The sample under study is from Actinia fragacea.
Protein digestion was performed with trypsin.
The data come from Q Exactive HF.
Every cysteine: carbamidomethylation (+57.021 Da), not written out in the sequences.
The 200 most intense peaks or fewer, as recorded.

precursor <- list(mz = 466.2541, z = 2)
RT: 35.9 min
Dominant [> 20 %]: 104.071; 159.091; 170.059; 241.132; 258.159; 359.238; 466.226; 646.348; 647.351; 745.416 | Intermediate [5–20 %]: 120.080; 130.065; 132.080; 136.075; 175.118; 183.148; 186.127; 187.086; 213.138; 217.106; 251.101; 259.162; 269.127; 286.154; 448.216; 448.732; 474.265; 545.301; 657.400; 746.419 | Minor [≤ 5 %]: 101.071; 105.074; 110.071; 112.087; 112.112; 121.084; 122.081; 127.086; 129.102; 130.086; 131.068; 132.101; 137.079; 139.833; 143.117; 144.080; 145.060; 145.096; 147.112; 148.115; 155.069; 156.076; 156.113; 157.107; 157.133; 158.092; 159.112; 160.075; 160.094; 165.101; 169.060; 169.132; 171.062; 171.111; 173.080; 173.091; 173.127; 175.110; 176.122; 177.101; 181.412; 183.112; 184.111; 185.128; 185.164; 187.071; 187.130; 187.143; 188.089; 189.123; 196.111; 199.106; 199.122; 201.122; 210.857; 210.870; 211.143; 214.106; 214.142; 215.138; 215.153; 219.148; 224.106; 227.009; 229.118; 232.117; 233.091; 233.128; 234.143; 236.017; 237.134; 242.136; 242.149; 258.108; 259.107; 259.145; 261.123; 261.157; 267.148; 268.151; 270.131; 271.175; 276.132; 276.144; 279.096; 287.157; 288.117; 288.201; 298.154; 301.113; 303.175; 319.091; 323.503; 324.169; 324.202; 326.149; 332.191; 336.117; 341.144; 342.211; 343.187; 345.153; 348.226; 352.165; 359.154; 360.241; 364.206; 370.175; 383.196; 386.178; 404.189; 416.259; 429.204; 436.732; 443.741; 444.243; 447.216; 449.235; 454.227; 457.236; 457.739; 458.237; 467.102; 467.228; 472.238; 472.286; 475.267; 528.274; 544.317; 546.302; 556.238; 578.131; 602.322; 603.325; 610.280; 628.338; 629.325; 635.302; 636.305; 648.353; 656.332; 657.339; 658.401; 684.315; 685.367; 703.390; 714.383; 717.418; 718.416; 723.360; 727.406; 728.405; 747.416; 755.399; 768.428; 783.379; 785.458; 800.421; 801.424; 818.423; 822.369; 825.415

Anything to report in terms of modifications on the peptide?
Modifications to report: none.

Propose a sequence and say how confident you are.
WVTADALR
Estimated probability: 0.99

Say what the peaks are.
y1 (175.118); y2 (288.201); y3 (359.238); y4 (474.265); y5 (545.301); y6 (646.348); y7 (745.416); b2 (286.154); y1-H2O (157.107); y1-NH3 (158.092); y2-NH3 (271.175); y3-NH3 (342.211); y4-NH3 (457.236); y5-NH3 (528.274); y6-H2O (628.338); y6-NH3 (629.325); y7-H2O (727.406); y7-H2O(2+) (364.206); a2 (258.159); int. TA-CO (145.096); int. AL-CO (157.133); int. TA (173.091); int. VT-CO (173.127); int. VT-H2O (183.112); int. AL (185.128); int. AD (187.071); int. VT (201.122); int. ADA (258.108); int. TAD (288.117); int. TADA (359.154); immonium R-NH3 (112.087); immonium W (159.091); immonium W+i (160.094); y1+i (176.122); a2+i (259.162); b2+i (287.157); y3+i (360.241); y4-NH3+i (458.237); y4+i (475.267); y5+i (546.302); y6+i (647.351); y6+2i (648.353); y7-H2O+i (728.405); y7+i (746.419); y7+2i (747.416)

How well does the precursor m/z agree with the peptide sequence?
Computed m/z 466.2534, giving +1.4 ppm error.

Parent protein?
Enolase (LOC116297526, A0A6P8I1G4, Actinia tenebrosa), residues 317 to 324.

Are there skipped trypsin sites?
None were missed.